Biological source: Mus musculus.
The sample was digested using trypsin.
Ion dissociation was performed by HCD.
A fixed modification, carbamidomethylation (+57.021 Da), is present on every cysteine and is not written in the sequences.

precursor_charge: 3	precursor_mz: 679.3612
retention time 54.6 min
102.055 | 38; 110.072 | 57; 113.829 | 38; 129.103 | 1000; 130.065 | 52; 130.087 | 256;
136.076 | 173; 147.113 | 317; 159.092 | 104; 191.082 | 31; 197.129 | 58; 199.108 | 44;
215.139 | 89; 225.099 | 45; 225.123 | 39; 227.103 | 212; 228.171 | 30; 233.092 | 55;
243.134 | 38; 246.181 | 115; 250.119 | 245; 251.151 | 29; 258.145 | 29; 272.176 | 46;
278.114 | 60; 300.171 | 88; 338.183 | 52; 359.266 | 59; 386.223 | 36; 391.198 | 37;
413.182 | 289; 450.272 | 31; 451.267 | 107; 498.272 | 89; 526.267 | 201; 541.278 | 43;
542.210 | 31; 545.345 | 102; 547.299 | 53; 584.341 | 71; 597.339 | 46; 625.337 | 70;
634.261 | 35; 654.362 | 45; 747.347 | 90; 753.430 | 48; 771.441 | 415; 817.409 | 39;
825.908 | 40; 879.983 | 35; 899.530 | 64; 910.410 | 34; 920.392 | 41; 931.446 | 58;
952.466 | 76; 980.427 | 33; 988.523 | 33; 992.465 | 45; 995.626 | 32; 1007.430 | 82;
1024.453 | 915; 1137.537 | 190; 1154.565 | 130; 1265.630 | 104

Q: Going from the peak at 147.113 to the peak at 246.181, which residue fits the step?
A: The two peaks differ by 99.068; this matches valine (V), residue mass 99.068.

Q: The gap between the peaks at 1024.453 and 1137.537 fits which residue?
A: Measured gap 113.084 versus residue mass 113.084: a match to leucine or isoleucine (L/I).

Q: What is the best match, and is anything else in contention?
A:
1) NYIRTCTDIKPEWLVK (prob. 0.99)

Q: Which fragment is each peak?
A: 147.113 [y1] | 246.181 [y2] | 359.266 [y3] | 545.345 [y4] | 771.441 [y6] | 386.223 [y6^2+] | 899.530 [y7] | 450.272 [y7^2+] | 879.983 [y14^2+] | 278.114 [b2] | 391.198 [b3] | 547.299 [b4] | 1024.453 [b8] | 1137.537 [b9] | 1265.630 [b10] | 129.103 [y1-18] | 130.087 [y1-17] | 228.171 [y2-18] | 753.430 [y6-18] | 1007.430 [b8-17] | 250.119 [a2] | 199.108 [int. PE-28] | 227.103 [int. PE] | 272.176 [int. WL-28] | 300.171 [int. WL] | 413.182 [int. PEW] | 526.267 [int. PEWL] | 541.278 [int. KPEW] | 625.337 [int. PEWLV] | 102.055 [immonium E] | 136.076 [immonium Y] | 159.092 [immonium W]

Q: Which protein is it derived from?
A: ATP-dependent RNA helicase DHX15 (Dhx15, O35286), residues 745 to 760.

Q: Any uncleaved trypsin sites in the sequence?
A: After R4; 1 in total.

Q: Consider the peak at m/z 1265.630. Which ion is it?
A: It is b10 at m/z 1265.630: the first 10 residues (NYIRTCTDIK), charge 1+.

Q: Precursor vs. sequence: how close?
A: The calculated m/z is 679.3593, so the error is +2.8 ppm.